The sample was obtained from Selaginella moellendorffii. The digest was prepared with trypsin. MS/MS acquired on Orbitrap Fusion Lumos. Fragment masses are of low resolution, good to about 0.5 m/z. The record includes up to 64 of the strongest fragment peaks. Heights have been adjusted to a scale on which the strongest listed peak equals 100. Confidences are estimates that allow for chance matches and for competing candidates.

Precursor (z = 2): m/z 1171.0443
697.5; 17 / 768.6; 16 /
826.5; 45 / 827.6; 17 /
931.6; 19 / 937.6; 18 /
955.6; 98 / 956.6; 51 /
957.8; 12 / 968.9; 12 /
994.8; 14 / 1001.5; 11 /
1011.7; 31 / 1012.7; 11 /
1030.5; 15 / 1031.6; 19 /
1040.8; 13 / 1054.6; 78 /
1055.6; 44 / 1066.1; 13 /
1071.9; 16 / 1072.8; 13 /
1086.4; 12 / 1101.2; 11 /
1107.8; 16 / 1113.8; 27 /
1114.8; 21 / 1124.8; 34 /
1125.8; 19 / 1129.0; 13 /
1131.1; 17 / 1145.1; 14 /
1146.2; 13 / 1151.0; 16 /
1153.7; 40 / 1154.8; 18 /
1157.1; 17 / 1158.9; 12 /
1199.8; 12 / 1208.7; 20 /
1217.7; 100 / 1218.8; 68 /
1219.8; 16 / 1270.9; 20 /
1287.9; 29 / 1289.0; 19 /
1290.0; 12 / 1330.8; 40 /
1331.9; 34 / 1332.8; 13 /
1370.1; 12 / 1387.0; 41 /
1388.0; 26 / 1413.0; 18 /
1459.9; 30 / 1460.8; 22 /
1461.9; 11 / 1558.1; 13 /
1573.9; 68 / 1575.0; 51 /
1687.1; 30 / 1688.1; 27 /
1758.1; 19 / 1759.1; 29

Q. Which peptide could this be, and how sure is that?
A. VAAVNEALNELYVEEEDYDR
Confidence: 0.99
Runners-up: none

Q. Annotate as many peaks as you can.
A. 697.5 -> y5; 826.5 -> y6 +E; 955.6 -> y7 +E; 1054.6 -> y8 +V; 1217.7 -> y9 +Y; 1330.8 -> y10 +L; 1459.9 -> y11 +E; 1573.9 -> y12 +N; 1687.1 -> y13 +L; 1758.1 -> y14 +A; 1086.4 -> y18^2; 768.6 -> b8; 1011.7 -> b10 +NE; 1124.8 -> b11 +L; 1287.9 -> b12 +Y; 1387.0 -> b13 +V; 937.6 -> y7-18; 994.8 -> b10-17; 1107.8 -> b11-17; 1270.9 -> b12-17; 827.6 -> y6 isotope; 956.6 -> y7 isotope; 1012.7 -> b10 isotope; 1055.6 -> y8 isotope; 1125.8 -> b11 isotope; 1218.8 -> y9 isotope; 1289.0 -> b12 isotope; 1331.9 -> y10 isotope; 1388.0 -> b13 isotope; 1460.8 -> y11 isotope; 1575.0 -> y12 isotope; 1688.1 -> y13 isotope